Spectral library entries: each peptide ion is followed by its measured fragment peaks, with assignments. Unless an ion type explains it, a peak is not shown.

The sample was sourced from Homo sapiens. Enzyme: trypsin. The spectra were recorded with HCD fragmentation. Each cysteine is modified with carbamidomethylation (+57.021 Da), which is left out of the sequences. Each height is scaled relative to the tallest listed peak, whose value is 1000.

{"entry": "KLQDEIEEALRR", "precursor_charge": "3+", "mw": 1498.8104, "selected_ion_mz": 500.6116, "mass_to_charge": [686.366, 629.824, 494.935, 565.794, 621.311, 508.280, 620.819, 175.119, 443.759, 258.174, 322.695, 242.186, 102.055, 756.400, 225.160, 224.176, 494.608, 101.108, 663.357, 485.274, 627.359, 387.216, 644.383, 112.087, 614.314, 856.442, 727.398], "int": [1000, 632, 539, 232, 185, 173, 159, 111, 70, 69, 56, 34, 33, 30, 29, 27, 27, 26, 26, 24, 23, 22, 21, 20, 20, 20, 18], "annotation": ["y11 2+", "y10 2+", "prec-NH3 3+", "y9 2+", "y10-NH3 2+", "y8 2+", "y10-H2O 2+", "y1", "y7 2+", "y4 2+", "y5 2+", "b2", "E immonium", "y6-NH3", "b2-NH3", "b2-H2O", "prec-H2O 3+", "a1", "b11 2+", "b4", "y5-NH3", "y6 2+", "y5", "R-NH3 immonium", "b5", "b7", "b6"]}
ID confidence: 99%

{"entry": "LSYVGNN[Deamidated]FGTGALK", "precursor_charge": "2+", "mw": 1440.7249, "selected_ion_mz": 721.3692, "mass_to_charge": [136.076, 979.482, 346.176, 235.144, 693.392, 1078.550, 129.102, 364.185, 808.415, 546.324, 201.123, 147.113, 263.138, 223.107, 251.103, 173.129, 130.086, 120.081, 388.255, 435.261, 922.466, 260.197, 962.449, 183.113, 350.171, 489.299, 332.160, 961.471, 463.253], "int": [1000, 456, 333, 265, 255, 143, 129, 125, 123, 120, 118, 112, 77, 76, 76, 74, 74, 70, 69, 68, 68, 44, 39, 39, 32, 32, 28, 28, 16], "annotation": ["Y immonium", "y10", "b3-H2O", "int. YV-CO", "y7", "y11", "y1-H2O", "b3", "y8", "y6", "b2", "y1", "int. YV", "int. SY-CO", "int. SY", "a2", "y1-NH3", "F immonium", "y4", "a4", "y9", "y2", "y10-NH3", "b2-H2O", "int. SYV", "y5", "int. SYV-H2O", "y10-H2O", "b4"]}
ID confidence: 98%